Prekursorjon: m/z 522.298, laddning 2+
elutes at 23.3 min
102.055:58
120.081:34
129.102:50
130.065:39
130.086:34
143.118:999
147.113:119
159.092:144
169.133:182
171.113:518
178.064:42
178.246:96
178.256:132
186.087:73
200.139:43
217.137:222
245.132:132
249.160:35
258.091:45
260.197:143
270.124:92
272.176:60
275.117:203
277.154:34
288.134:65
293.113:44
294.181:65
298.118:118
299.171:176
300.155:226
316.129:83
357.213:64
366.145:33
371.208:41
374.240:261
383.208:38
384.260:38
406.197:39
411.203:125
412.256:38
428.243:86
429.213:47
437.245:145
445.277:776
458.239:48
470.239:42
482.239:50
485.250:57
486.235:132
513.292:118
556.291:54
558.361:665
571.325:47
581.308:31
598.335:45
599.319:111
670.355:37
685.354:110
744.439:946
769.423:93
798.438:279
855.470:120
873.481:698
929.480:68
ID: no reliable match
Neutral mass: 1042.581 Da

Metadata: Taxonomy: Homo sapiens. Sample details: material: blood plasma IgG; clinical group: healthy control. Proteins were proteolysed with trypsin. Acquisition details: instrument Orbitrap Fusion Lumos, fragmentation HCD.